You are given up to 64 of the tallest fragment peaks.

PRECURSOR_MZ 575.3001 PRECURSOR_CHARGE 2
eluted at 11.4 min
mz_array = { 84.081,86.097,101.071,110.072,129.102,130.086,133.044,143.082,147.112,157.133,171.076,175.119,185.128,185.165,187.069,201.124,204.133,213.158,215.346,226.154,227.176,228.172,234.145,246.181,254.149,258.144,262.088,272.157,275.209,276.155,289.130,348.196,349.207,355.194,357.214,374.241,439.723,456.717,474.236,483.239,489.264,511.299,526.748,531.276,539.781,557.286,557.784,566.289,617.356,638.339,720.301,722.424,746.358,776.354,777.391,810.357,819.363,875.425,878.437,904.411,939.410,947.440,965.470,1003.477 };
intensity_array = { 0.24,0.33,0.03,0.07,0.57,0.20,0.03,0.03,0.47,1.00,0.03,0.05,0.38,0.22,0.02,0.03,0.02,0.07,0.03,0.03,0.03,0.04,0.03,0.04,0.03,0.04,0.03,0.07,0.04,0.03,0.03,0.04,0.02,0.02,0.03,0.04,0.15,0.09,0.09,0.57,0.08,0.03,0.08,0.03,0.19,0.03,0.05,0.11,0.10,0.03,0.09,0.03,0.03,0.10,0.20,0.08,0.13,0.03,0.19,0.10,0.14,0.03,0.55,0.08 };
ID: ALSTC[+57.0215]KDQVK (0.99)
PTMs: carbamidomethylation on C5
Calculated mass: 1148.5860 Da
Share of listed intensity explained: 78%
Cleavages seen: 9 of 9
Protein: Putative odorant binding protein 9 (OBP09, G8B1L4)
Residues: 99-108
Protein's organism: Nasonia vitripennis
Order not fixed by the main ion series: none
Identified fragments:
84.081 imm K-17
86.097 imm L/I
101.071 imm Q
129.102 y1-18
130.086 y1-17
133.044 imm C(cam)
147.112 y1
157.133 a2
185.128 b2
201.124 LS internal
228.172 y2-18
246.181 y2
254.149 b3-18
272.157 b3
289.130 C[+57.0215]K internal
355.194 b4-18
357.214 y3-17
374.241 y3
439.723 y7^2
474.236 y8-18^2
483.239 y8^2
489.264 y4
539.781 y9^2
566.289 precursor-18^2
617.356 y5
776.354 b7
777.391 y6
878.437 y7
904.411 b8
965.470 y8
1003.477 b9

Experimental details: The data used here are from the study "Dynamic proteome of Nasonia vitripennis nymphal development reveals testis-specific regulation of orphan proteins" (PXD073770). This one is from Nasonia vitripennis. Digestion: trypsin. Which instrument? Q Exactive HF.